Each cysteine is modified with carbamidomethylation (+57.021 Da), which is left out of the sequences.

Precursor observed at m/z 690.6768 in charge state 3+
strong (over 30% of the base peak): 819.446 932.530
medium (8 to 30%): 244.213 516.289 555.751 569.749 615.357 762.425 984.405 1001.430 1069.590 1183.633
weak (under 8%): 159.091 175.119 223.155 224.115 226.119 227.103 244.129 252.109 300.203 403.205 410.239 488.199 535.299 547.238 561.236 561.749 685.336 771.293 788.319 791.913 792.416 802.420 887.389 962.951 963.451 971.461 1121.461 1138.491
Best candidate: KDEDWNVNHIGFVLNNR (secure)
Modified residues: none
Chemical formula: C91H136N28O28
Monoisotopic mass: 2069.0079 Da
Precursor error: +0.3 ppm
Share of listed intensity explained: 87%
Bond coverage: 13 of 16
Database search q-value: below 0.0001
Observed mass: 2069.009 Da
Residues whose order the peaks leave open: E3-D4, W5-N6
Peak assignments: 175.119 is y1, 403.205 is y3, 516.289 is y4, 615.357 is y5, 762.425 is y6, 819.446 is y7, 932.530 is y8, 1069.590 is y9, 535.299 is y9^2, 1183.633 is y10, 791.913 is y13^2, 971.461 is y16^2, 244.129 is b2, 488.199 is b4, 788.319 is b6, 887.389 is b7, 1001.430 is b8, 1138.491 is b9, 569.749 is b9^2, 802.420 is y7-17, 962.951 is y16-17^2, 226.119 is b2-18, 227.103 is b2-17, 771.293 is b6-17, 984.405 is b8-17, 1121.461 is b9-17, 561.236 is b9-17^2, 224.115 is internal NH-28, 252.109 is internal NH, 159.091 is imm W, 792.416 is y13^2 M+1, 963.451 is y16-17^2 M+1

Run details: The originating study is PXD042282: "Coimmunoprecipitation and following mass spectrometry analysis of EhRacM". The sample analysed here came from Entamoeba histolytica HM-1:IMSS. Protein digestion was performed with trypsin. Which instrument? Orbitrap Fusion Lumos.